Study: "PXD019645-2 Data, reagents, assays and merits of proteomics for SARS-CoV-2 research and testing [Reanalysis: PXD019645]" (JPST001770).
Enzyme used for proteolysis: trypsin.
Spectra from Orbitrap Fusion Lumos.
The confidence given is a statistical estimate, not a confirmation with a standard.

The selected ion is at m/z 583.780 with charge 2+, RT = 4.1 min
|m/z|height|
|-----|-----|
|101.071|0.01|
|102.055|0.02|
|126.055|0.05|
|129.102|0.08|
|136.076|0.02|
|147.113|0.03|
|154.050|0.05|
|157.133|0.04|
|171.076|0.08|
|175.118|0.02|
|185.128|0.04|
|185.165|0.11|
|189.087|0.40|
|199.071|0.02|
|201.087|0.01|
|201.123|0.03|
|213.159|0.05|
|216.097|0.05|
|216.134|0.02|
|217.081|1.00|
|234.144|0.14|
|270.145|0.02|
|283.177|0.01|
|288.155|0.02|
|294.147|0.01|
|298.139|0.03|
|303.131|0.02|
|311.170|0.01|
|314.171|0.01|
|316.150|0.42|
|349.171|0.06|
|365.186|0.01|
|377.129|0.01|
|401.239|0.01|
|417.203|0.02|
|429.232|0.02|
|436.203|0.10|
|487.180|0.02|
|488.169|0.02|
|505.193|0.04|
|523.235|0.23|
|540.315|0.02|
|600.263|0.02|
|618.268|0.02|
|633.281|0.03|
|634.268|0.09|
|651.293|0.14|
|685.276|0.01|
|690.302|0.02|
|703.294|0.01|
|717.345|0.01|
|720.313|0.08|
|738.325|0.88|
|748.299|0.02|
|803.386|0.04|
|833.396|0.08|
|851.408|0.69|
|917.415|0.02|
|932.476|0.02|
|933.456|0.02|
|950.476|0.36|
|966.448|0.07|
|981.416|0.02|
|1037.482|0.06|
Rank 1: SEVLSQSSDSK
Match confidence: confident, 99%
Runners-up: none
Mods: none | Calculated mass: 1165.5463 Da | Bonds covered: 9 of 10 | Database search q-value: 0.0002 | Precursor neutral mass: 1165.545 Da
Assigned peaks: y1 = 147.113, y2 = 234.144, y3 = 349.171, y4 = 436.203, y5 = 523.235, y6 = 651.293, y7 = 738.325, y8 = 851.408, y9 = 950.476, b2 = 217.081, b3 = 316.150, b4 = 429.232, y1-H2O = 129.102, y2-H2O = 216.134, y6-H2O = 633.281, y6-NH3 = 634.268, y7-H2O = 720.313, y8-H2O = 833.396, y8-H2O^2 = 417.203, y9-NH3 = 933.456, b2-H2O = 199.071, b3-H2O = 298.139, a2 = 189.087, a3 = 288.155, a4 = 401.239, int. VL-CO = 185.165, int. LS = 201.123, int. VL = 213.159, int. SQ = 216.097, int. SQS = 303.131, int. SSDS = 377.129, immonium Q = 101.071, immonium E = 102.055